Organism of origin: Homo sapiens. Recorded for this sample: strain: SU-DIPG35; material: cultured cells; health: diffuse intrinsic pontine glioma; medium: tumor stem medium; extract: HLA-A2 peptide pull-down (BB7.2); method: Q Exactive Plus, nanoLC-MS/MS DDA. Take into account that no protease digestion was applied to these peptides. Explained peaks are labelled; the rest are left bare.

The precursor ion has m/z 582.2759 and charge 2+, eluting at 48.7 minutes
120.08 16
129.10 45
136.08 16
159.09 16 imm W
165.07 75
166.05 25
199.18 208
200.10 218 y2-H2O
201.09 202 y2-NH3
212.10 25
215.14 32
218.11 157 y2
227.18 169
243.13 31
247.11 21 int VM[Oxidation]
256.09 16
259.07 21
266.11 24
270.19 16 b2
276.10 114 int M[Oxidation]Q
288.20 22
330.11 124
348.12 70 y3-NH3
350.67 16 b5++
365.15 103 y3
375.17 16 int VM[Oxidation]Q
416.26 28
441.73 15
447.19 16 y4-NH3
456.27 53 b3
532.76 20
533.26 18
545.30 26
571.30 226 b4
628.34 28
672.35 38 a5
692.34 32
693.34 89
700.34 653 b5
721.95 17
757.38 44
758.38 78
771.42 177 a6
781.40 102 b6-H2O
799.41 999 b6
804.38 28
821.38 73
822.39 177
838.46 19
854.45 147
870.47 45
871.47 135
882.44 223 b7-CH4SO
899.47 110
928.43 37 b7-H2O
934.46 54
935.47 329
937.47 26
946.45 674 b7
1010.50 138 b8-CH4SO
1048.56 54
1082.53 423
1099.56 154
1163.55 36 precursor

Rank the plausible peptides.
RLWDEVM[Oxidation]QA, confident, 99%
Apparently also in the isolation window: LLIEM[Oxidation]EQRL, 2+, precursor 580.82. Ions: 227.18 (b2); 288.20 (y2); 416.26 (y3); 545.30 (y4); 692.34 (y5); 821.38 (y6); 934.46 (y7)